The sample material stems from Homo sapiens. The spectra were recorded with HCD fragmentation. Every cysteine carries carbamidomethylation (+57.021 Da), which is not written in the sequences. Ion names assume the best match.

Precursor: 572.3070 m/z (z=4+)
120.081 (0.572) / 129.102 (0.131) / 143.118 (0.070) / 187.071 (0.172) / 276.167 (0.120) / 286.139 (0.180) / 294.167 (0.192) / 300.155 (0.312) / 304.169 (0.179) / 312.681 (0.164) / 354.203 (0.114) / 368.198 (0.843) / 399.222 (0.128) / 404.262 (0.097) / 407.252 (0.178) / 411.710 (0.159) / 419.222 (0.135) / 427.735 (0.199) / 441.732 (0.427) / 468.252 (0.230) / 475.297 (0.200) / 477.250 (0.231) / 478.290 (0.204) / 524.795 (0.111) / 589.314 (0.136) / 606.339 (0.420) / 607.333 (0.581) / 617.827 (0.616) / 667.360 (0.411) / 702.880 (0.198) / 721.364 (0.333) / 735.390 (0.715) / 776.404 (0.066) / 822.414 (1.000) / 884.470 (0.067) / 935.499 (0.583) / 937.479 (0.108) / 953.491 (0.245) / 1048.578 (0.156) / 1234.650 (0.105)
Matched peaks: imm. F at 120.081 | int GE at 187.071 | int VGE at 286.139 | b2 at 294.167 | int GEI at 300.155 | b5^2 at 304.169 | b6^2 at 368.198 | b3 at 407.252 | y7^2 at 411.710 | b7^2 at 441.732 | y8^2 at 468.252 | y4 at 475.297 | b8^2 at 477.250 | b4 at 478.290 | y9^2 at 524.795 | y10^2 at 589.314 | y5 at 606.339 | b5 at 607.333 | y11^2 at 617.827 | y12^2 at 667.360 | y13^2 at 702.880 | y6 at 721.364 | b6 at 735.390 | y14^2 at 776.404 | y7 at 822.414 | y8 at 935.499 | b8 at 953.491 | y9 at 1048.578 | y11 at 1234.650
Best hit: RHLAEQFAVGEIITDMAKKE (90%)
Modifications: none
Formula: C100H164N28O31S
Precursor mass error: +6.6 ppm
Explained intensity: 88%
Cleavages seen: 15 of 19
Protein match: Serine/threonine-protein kinase VRK1 (VRK1, Q99986)
Location: 17-36
Precursor neutral mass: 2285.199 Da